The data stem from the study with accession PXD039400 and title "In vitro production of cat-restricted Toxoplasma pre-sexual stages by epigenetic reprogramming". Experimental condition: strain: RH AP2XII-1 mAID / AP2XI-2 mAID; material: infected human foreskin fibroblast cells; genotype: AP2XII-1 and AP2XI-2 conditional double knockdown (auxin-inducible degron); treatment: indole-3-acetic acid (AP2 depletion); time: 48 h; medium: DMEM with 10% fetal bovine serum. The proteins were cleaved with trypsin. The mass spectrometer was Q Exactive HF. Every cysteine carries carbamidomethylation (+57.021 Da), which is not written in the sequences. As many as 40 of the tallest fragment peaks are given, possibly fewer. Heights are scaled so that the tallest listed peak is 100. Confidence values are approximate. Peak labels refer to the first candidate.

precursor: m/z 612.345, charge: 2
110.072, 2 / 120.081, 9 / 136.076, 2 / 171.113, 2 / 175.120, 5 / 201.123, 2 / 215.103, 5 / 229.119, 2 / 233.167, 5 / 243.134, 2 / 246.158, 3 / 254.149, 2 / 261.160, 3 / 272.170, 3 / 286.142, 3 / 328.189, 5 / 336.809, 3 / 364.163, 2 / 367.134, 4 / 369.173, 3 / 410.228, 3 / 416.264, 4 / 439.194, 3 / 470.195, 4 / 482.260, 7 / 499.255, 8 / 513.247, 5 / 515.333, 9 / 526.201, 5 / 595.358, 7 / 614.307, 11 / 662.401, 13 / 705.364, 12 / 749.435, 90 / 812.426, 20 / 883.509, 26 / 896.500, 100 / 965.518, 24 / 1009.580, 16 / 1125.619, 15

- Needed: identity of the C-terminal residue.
  Arginine (R).

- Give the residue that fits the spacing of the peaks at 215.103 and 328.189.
  Delta = 113.086; match: leucine or isoleucine (L/I) (residue mass 113.084).

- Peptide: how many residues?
  10 residues.

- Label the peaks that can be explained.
  175.120: y_1+, 416.264: y_3+, 515.333: y_4+, 662.401: y_5+, 749.435: y_6+, 896.500: y_7+, 1009.580: y_8+, 215.103: b_2+, 328.189: b_3+, 201.123: internal DL-CO, 229.119: internal DL, 233.167: internal LF-CO, 261.160: internal LF, 120.081: immonium F

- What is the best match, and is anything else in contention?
  VDLFSFVQIR, very strong

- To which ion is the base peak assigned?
  Peak m/z 896.500 -> y_7+: the last 7 residues (FSFVQIR), charge 1+.

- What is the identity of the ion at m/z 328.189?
  That peak, m/z 328.189, is b_3+: the first 3 residues (VDL), charge 1+.

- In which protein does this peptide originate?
  Putative SAC1 phosphoinositide phosphatase (BN1205_101330, A0A125YG01, Toxoplasma gondii), residues 462 to 471.